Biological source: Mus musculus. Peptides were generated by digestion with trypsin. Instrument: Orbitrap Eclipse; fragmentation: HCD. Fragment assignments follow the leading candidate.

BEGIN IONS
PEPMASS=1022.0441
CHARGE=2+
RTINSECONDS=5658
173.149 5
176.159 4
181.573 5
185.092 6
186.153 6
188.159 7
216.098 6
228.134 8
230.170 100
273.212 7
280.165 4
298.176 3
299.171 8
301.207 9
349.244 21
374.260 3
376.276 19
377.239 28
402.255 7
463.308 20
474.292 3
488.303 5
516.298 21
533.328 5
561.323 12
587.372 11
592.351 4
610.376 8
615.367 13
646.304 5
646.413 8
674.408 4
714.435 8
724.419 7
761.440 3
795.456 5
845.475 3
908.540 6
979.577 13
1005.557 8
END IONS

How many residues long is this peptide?
14 residues long.

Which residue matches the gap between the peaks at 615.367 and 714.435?
Between the peaks lies a gap of 99.068, matching valine (V), for which the residue mass is 99.068.

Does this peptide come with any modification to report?
Yes, the peptide bears a TMT 6/10/11-plex tag on the N-terminus and a TMT 6/10/11-plex tag on K14.

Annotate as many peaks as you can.
y1 376.276, y2 463.308, y3 592.351, b1 301.207, b2 402.255, b3 516.298, b4 615.367, b5 714.435, b6 845.475, a1 273.212, a2 374.260, a3 488.303, a4 587.372, cleaved tag 230.170

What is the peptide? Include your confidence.
(tmt)-ATNVVMNYSEIESK(tmt)
Probability: 0.99